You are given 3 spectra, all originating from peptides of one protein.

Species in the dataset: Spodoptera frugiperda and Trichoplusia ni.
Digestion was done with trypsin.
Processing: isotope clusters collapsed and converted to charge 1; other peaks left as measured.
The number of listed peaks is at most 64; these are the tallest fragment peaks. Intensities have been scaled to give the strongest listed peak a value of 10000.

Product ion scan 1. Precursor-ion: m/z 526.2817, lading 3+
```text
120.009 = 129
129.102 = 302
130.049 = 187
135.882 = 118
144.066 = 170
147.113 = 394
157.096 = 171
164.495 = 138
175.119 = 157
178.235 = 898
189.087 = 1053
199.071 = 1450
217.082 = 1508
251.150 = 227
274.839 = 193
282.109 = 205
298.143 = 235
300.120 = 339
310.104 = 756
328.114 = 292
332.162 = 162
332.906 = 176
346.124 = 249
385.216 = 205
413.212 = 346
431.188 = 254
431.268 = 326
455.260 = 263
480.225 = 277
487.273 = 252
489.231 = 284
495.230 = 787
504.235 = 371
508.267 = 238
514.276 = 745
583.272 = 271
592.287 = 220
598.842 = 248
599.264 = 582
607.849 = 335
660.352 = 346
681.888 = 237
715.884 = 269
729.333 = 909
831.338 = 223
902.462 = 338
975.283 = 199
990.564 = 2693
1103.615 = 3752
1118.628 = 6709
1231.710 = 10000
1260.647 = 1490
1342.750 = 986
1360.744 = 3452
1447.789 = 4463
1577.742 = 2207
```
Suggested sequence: [+42.0106]-SSELQETTRVTRK
ID confidence: 99%
Interpreted peaks:
mz,ion
147.113,y1
431.268,y7^2
990.564,y8
1118.628,y9
1231.710,y10
1360.744,y11
1447.789,y12
130.049,b1
217.082,b2
346.124,b3
129.102,y1-H2O
487.273,y8-NH3^2
607.849,y10-NH3^2
1342.750,y11-H2O
715.884,y12-NH3^2
199.071,b2-H2O
328.114,b3-H2O
189.087,a2

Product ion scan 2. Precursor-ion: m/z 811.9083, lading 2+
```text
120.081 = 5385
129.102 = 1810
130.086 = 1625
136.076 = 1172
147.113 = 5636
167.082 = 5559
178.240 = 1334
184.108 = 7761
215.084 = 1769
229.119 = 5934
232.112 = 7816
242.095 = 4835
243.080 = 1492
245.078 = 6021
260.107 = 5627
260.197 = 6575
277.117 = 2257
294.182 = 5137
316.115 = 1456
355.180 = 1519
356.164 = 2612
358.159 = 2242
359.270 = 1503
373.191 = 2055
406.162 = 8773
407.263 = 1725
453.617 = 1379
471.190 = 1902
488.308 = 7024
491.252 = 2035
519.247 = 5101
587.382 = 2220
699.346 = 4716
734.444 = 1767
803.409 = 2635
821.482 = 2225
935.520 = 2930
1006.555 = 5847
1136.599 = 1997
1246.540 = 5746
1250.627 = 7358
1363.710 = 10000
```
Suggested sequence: QMLDEANSFVEVIK
ID confidence: 99%
Interpreted peaks:
mz,ion
147.113,y1
260.197,y2
359.270,y3
488.308,y4
587.382,y5
734.444,y6
821.482,y7
935.520,y8
1006.555,y9
1250.627,y11
1363.710,y12
260.107,b2
373.191,b3
129.102,y1-H2O
130.086,y1-NH3
242.095,b2-H2O
243.080,b2-NH3
355.180,b3-H2O
356.164,b3-NH3
471.190,b4-NH3
1246.540,b11-H2O
232.112,a2
229.119,internal LD
245.078,internal DE
316.115,internal DEA
358.159,internal LDE
120.081,F immonium

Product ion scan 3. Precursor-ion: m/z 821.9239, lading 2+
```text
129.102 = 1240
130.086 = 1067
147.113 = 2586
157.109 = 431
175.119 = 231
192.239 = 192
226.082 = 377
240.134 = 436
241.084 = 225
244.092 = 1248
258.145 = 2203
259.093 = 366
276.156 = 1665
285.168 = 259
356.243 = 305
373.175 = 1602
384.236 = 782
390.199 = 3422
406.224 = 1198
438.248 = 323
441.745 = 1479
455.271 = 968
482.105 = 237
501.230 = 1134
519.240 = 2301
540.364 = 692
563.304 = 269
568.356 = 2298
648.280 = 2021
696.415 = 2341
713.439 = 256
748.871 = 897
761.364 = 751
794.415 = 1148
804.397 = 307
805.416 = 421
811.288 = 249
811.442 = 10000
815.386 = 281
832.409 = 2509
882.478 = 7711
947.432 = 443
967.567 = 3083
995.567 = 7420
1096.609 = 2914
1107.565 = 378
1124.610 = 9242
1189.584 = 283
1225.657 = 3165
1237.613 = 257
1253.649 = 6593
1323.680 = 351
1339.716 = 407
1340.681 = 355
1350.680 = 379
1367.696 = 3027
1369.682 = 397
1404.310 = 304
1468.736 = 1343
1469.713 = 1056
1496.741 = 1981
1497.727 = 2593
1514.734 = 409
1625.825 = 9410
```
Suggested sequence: RQVALQDALEENEK
ID confidence: 99%
Interpreted peaks:
mz,ion
147.113,y1
276.156,y2
390.199,y3
519.240,y4
648.280,y5
761.364,y6
832.409,y7
947.432,y8
285.168,b2
384.236,b3
455.271,b4
568.356,b5
696.415,b6
811.442,b7
406.224,b7^2
882.478,b8
441.745,b8^2
995.567,b9
1124.610,b10
1253.649,b11
1367.696,b12
1496.741,b13
748.871,b13^2
129.102,y1-H2O
130.086,y1-NH3
258.145,y2-H2O
373.175,y3-NH3
501.230,y4-H2O
815.386,y7-NH3
1340.681,y12-H2O
1468.736,y13-H2O
1469.713,y13-NH3
438.248,b4-NH3
794.415,b7-NH3
1350.680,b12-NH3
356.243,a3
540.364,a5
967.567,a9
1096.609,a10
1225.657,a11
241.084,internal EE-H2O
244.092,internal QD
259.093,internal EE

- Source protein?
  Geminin (LOC113498846, A0A7E5W2R0, Trichoplusia ni).

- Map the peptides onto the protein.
  SSELQETTRVTRK (2-14), RQVALQDALEENEK (92-105), QMLDEANSFVEVIK (122-135).

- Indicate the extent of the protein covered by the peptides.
  The covered part amounts to 41 of 174 residues (24%).